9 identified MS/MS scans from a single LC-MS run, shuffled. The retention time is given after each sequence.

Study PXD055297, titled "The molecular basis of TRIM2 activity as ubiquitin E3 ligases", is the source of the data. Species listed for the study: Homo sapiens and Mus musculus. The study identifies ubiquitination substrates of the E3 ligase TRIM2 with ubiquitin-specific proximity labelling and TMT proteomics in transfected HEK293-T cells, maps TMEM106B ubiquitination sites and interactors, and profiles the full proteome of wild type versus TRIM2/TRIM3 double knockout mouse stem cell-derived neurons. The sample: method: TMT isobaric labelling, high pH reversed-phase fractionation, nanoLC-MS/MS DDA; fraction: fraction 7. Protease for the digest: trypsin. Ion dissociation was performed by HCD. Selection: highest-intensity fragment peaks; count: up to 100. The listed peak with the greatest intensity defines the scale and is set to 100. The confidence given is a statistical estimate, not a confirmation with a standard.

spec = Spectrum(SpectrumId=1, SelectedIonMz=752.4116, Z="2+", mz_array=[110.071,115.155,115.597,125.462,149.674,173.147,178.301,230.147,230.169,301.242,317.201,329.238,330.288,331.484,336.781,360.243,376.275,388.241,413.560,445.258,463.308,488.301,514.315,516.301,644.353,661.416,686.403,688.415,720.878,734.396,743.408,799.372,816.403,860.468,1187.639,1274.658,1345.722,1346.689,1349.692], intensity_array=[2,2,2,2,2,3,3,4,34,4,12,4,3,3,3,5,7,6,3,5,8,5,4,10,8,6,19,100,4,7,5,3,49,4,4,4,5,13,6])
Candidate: [TMT6plex]-SAGAQGDPQSK[TMT6plex]
Probability correct: 99%
Other possibilities: none in contention
Matched peaks: whole tag = 230.169, b(1) = 317.201, a(2) = 360.243, y(1) = 376.275, b(2) = 388.241, b(3) = 445.258, y(2) = 463.308, a(4) = 488.301, b(4) = 516.301, b(5) = 644.353, y(4) = 688.415, precursor-H2O++ = 743.408, b(7)-NH3 = 799.372, b(7) = 816.403, y(6) = 860.468, y(10) = 1187.639
Elution time: 18.4 minutes

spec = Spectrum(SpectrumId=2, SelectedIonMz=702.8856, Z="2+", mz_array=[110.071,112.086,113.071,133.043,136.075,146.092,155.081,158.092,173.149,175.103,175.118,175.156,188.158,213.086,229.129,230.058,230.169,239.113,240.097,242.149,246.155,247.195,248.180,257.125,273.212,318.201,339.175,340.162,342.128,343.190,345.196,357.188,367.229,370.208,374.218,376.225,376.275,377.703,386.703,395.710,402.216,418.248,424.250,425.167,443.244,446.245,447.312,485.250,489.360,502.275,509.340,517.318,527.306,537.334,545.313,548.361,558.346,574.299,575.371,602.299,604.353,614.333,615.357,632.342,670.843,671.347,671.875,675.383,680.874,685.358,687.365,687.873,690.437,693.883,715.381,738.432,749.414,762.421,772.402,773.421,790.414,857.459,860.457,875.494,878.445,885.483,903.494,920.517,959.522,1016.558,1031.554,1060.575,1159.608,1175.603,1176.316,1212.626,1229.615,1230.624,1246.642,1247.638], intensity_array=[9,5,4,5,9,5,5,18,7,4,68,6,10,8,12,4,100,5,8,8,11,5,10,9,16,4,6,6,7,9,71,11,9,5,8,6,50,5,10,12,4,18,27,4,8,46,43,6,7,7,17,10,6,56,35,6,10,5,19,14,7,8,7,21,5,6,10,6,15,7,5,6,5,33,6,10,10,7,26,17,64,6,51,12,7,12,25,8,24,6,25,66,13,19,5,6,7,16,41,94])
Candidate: [TMT6plex]-DTVSASLQQAR
Probability correct: 99%
Other possibilities: none in contention
Matched peaks: Imm-R-NH3 = 112.086, y(1)-NH3 = 158.092, y(1) = 175.118, y(2)-NH3 = 229.129, whole tag = 230.169, LQ internal = 242.149, y(2) = 246.155, QQ internal = 257.125, y(6)-NH3++ = 343.190, b(1) = 345.196, y(3)-NH3 = 357.188, LQQ internal = 370.208, y(3) = 374.218, a(2) = 418.248, b(2) = 446.245, y(4)-NH3 = 485.250, y(4) = 502.275, a(3) = 517.318, b(3)-H2O = 527.306, b(3) = 545.313, a(4) = 604.353, b(4)-H2O = 614.333, y(5) = 615.357, b(4) = 632.342, y(6)-NH3 = 685.358, precursor-H2O++ = 693.883, a(6) = 762.421, b(6)-H2O = 772.402, y(7) = 773.421, b(6) = 790.414, y(8) = 860.457, b(7)-H2O = 885.483, b(7) = 903.494, y(9) = 959.522, b(8) = 1031.554, y(10) = 1060.575, b(9) = 1159.608, b(10)-H2O = 1212.626
Elution time: 34.2 minutes

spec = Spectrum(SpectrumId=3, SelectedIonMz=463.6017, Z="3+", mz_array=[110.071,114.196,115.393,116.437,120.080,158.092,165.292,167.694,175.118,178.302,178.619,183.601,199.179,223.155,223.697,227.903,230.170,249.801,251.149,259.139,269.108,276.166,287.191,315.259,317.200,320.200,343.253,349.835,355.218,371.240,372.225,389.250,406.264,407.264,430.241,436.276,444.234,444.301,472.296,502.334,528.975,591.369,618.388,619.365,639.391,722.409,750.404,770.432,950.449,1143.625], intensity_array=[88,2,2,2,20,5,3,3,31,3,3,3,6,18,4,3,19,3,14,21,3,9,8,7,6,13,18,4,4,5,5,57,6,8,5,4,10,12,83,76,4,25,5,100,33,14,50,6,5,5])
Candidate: [TMT6plex]-LEFMHILTR
Probability correct: 99%
Other possibilities: none in contention
Matched peaks: Imm-H = 110.071, Imm-F = 120.080, y(1)-NH3 = 158.092, y(1) = 175.118, HI-CO internal = 223.155, whole tag = 230.170, HI internal = 251.149, y(2)-NH3 = 259.139, MH internal = 269.108, y(2) = 276.166, a(1) = 315.259, y(5)++ = 320.200, b(1) = 343.253, y(3)-H2O = 371.240, y(3)-NH3 = 372.225, y(3) = 389.250, b(5)++ = 444.234, a(2) = 444.301, b(2) = 472.296, y(4) = 502.334, a(3) = 591.369, b(3) = 619.365, y(5) = 639.391, a(4) = 722.409, b(4) = 750.404, y(6) = 770.432
Elution time: 81.4 minutes

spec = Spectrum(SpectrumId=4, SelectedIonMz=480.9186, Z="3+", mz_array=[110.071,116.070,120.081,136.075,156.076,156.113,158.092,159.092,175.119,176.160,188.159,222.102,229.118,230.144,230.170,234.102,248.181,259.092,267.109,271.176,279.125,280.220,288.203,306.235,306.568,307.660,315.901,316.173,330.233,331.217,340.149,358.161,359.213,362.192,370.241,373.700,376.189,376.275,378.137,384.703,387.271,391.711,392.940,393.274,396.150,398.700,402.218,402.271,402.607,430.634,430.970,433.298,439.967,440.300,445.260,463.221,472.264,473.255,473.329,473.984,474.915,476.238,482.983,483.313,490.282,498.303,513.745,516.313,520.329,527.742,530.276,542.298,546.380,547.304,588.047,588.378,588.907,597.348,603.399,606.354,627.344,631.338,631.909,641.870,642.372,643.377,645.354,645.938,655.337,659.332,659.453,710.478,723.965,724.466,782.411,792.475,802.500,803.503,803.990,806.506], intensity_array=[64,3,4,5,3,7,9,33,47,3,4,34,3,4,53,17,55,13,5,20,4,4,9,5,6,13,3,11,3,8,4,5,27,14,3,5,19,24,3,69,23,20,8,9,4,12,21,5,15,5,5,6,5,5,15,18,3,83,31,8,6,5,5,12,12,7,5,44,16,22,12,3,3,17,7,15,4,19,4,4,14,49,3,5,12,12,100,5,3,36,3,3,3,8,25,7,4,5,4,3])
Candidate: [TMT6plex]-ENWHEEVLR
Probability correct: 99%
Other possibilities: none in contention
Matched peaks: Imm-H = 110.071, y(1)-NH3 = 158.092, Imm-W = 159.092, y(1) = 175.119, EV internal = 229.118, whole tag = 230.170, EE internal = 259.092, HE internal = 267.109, y(2)-NH3 = 271.176, y(2) = 288.203, a(1) = 331.217, EEV-H2O internal = 340.149, EEV internal = 358.161, b(1) = 359.213, y(3)-NH3 = 370.241, y(3) = 387.271, y(6)++ = 391.711, HEE internal = 396.150, b(4)++ = 398.700, a(2) = 445.260, b(5)++ = 463.221, b(2) = 473.255, precursor-H2O+++ = 474.915, y(7)-NH3++ = 476.238, y(4)-H2O = 498.303, y(4) = 516.313, b(6)++ = 527.742, y(5)-H2O = 627.344, a(3) = 631.338, y(5) = 645.354, b(3) = 659.332, y(6) = 782.411
Elution time: 41.0 minutes

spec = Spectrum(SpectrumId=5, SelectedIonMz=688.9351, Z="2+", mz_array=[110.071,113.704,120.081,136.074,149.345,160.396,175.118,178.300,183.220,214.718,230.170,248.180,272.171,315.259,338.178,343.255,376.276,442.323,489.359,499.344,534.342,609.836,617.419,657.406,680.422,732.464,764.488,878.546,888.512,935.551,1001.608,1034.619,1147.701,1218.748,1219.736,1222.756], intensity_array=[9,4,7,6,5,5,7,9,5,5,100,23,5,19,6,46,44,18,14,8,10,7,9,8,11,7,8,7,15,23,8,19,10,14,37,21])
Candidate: [TMT6plex]-LVGNFQLK[TMT6plex]
Probability correct: 99%
Other possibilities: none in contention
Matched peaks: Imm-F = 120.081, whole tag = 230.170, a(1) = 315.259, b(1) = 343.255, y(1) = 376.276, b(2) = 442.323, y(2) = 489.359, b(3) = 499.344, y(3) = 617.419, precursor-NH3++ = 680.422, y(4) = 764.488, b(6) = 888.512, y(6) = 935.551, b(7) = 1001.608, y(7) = 1034.619
Elution time: 74.3 minutes

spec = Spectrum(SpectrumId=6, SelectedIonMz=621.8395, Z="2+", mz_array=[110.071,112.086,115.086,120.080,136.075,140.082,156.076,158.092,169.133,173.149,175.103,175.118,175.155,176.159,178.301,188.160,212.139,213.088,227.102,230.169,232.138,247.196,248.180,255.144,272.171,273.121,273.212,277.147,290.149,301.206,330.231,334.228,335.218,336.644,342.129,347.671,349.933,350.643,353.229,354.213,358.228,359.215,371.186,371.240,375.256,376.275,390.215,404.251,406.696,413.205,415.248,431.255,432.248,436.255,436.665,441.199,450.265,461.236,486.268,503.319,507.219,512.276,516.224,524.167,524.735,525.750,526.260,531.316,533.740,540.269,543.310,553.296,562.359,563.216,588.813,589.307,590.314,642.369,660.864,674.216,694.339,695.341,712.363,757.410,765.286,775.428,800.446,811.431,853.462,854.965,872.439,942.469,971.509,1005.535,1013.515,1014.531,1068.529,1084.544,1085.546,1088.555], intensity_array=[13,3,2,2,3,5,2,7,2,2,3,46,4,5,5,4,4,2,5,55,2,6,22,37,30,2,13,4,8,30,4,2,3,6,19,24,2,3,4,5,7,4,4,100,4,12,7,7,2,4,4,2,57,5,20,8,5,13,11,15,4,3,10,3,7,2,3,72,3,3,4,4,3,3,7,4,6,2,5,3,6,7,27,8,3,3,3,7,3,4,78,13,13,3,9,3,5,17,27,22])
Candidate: [TMT6plex]-AMVPEDVPR
Probability correct: 99%
Other possibilities: none in contention
Matched peaks: Imm-R-NH3 = 112.086, y(1)-NH3 = 158.092, y(1) = 175.118, PE internal = 227.102, whole tag = 230.169, y(2)-NH3 = 255.144, y(2) = 272.171, a(1) = 273.212, b(1) = 301.206, PED internal = 342.129, y(3)-H2O = 353.229, y(3)-NH3 = 354.213, y(3) = 371.240, a(2) = 404.251, b(2) = 432.248, VPED internal = 441.199, y(4) = 486.268, a(3) = 503.319, b(3) = 531.316, y(6)-NH3 = 695.341, y(6) = 712.363, b(5) = 757.410, y(7) = 811.431, b(6) = 872.439, y(8) = 942.469, b(7) = 971.509
Elution time: 45.9 minutes

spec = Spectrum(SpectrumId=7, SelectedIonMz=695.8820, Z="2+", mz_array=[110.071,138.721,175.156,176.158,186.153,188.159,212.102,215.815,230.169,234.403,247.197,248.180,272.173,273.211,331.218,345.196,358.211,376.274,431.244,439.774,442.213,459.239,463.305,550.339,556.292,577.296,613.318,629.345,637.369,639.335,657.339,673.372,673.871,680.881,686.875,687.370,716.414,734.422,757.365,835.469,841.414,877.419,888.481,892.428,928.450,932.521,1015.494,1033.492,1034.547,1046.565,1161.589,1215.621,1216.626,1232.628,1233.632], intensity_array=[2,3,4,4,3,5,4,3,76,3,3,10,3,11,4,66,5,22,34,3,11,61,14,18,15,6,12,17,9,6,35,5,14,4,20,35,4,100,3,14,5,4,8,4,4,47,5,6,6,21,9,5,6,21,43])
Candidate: [TMT6plex]-DNPTPSSSK[TMT6plex]
Probability correct: 99%
Other possibilities: none in contention
Matched peaks: NP internal = 212.102, whole tag = 230.169, b(1) = 345.196, y(1) = 376.274, a(2) = 431.244, b(2)-NH3 = 442.213, b(2) = 459.239, y(2) = 463.305, y(3) = 550.339, b(3) = 556.292, a(4) = 629.345, y(4) = 637.369, b(4) = 657.339, precursor-H2O++ = 686.875, precursor-NH3++ = 687.370, y(5)-H2O = 716.414, y(5) = 734.422, y(6) = 835.469, b(6) = 841.414, b(7) = 928.450, y(7) = 932.521, b(8) = 1015.494, y(8) = 1046.565
Elution time: 20.7 minutes

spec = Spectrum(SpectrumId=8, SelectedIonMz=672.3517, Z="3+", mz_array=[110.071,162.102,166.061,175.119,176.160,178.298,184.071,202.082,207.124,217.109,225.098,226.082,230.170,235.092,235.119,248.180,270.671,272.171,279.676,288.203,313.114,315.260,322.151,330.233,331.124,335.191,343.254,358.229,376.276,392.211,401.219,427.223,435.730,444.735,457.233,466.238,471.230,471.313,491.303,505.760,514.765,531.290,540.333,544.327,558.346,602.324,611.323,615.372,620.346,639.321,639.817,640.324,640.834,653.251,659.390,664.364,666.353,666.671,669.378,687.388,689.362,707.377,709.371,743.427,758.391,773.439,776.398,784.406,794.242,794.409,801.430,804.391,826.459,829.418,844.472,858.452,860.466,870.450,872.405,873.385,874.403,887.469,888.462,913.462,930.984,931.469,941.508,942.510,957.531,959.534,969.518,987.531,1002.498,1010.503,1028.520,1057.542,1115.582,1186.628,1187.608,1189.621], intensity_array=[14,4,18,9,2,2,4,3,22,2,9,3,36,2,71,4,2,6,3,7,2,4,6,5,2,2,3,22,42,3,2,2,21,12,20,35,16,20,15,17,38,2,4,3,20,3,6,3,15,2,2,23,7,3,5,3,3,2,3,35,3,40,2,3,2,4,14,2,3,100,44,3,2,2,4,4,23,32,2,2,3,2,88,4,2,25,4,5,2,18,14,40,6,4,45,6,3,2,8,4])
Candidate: [TMT6plex]-QLSENSVPHSSEDK[TMT6plex]
Probability correct: 99%
Other possibilities: none in contention
Matched peaks: Imm-H = 110.071, NS-H2O internal = 184.071, NS internal = 202.082, PH-CO internal = 207.124, HS internal = 225.098, whole tag = 230.170, PH internal = 235.119, SEN-H2O internal = 313.114, PHS internal = 322.151, a(1) = 330.233, SEN internal = 331.124, b(1) = 358.229, y(1) = 376.276, y(6)-H2O++ = 457.233, y(6)++ = 466.238, b(2) = 471.313, y(2) = 491.303, y(7)-H2O++ = 505.760, y(7)++ = 514.765, b(3)-H2O = 540.333, b(3) = 558.346, b(9)++ = 611.323, y(3) = 620.346, PHSSED internal = 653.251, a(4) = 659.390, precursor-H2O+++ = 666.353, precursor-NH3+++ = 666.671, b(4)-H2O = 669.378, b(4) = 687.388, y(4)-H2O = 689.362, y(4) = 707.377, a(5) = 773.439, y(5)-H2O = 776.398, b(5)-NH3 = 784.406, y(5) = 794.409, b(5) = 801.430, y(13)++ = 829.418, a(6) = 860.466, b(6)-H2O = 870.450, b(6) = 888.462, y(6)-H2O = 913.462, y(6) = 931.469, a(7) = 959.534, b(7)-H2O = 969.518, b(7) = 987.531, y(7)-H2O = 1010.503, y(7) = 1028.520
Likely also present: [TMT6plex]-ISNAQNAELR (2+), giving y(1) = 175.119, y(2) = 288.203, b(3) = 544.327, y(5) = 602.324, b(5) = 743.427, y(9) = 1002.498, b(8) = 1057.542
Elution time: 32.3 minutes

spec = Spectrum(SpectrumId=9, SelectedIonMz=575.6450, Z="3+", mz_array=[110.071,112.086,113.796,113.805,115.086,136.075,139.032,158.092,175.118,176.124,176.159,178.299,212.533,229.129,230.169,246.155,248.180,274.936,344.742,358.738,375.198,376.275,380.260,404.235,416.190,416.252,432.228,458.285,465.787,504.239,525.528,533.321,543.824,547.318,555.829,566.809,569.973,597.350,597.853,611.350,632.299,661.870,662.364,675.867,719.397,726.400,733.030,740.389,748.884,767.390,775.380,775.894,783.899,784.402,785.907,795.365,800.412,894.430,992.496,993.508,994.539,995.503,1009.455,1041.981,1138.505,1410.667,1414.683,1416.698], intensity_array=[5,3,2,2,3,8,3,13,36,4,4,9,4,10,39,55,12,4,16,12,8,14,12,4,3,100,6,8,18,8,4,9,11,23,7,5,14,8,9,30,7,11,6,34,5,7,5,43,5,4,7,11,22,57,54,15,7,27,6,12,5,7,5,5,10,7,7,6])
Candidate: [TMT6plex]-K[TMT6plex]EDVYQEEAR
Probability correct: 99%
Other possibilities: none in contention
Matched peaks: Imm-R-NH3 = 112.086, Imm-Y = 136.075, y(1)-NH3 = 158.092, y(1) = 175.118, y(1) isotope = 176.124, y(2)-NH3 = 229.129, whole tag = 230.169, y(2) = 246.155, b(2)++ = 358.738, y(3) = 375.198, b(3)++ = 416.252, b(4)++ = 465.787, y(4) = 504.239, b(5)++ = 547.318, precursor-NH3+++ = 569.973, b(6)++ = 611.350, y(5) = 632.299, b(7)++ = 675.867, b(8)++ = 740.389, b(9)-NH3++ = 767.390, y(6) = 795.365, y(7) = 894.430, y(8) = 1009.455, y(9) = 1138.505
Elution time: 27.9 minutes